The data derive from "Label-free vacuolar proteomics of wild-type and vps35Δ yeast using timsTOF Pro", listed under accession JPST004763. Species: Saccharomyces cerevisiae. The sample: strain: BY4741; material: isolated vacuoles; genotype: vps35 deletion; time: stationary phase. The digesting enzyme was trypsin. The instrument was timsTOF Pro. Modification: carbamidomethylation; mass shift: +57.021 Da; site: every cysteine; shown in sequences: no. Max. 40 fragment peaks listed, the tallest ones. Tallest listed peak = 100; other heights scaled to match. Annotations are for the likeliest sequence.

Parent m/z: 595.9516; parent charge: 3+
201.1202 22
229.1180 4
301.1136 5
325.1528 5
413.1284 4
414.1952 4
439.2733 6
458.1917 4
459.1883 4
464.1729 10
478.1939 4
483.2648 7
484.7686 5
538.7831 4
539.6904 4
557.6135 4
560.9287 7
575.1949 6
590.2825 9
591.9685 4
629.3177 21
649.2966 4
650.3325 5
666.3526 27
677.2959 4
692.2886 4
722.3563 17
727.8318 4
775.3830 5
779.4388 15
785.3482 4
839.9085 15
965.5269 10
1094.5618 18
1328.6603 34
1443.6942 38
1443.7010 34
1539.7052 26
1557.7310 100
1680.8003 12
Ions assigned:
201.1202,a2
229.1180,b2
301.1136,int(NDA)
325.1528,b3-H2O
414.1952,int(LNDA)
458.1917,b4
483.2648,y7²⁺
538.7831,y8-H2O²⁺
557.6135,y13³⁺
590.2825,prec-NH3³⁺
629.3177,y9²⁺
666.3526,y5
692.2886,b6
722.3563,y11²⁺
779.4388,y6
965.5269,y7
1094.5618,y8
1328.6603,y10
1443.6942,y11
1539.7052,y12-H2O
1557.7310,y12
First choice: DLNDAYEWLNNYKK (confidence 0.99)
Calculated monoisotopic mass: 1784.8370 Da
Precursor mass error: -2.2 ppm
Source protein: Serine/threonine-protein kinase TOR1 (TOR1, P35169)
Residues: 2014-2027
Precursor neutral mass: 1784.833 Da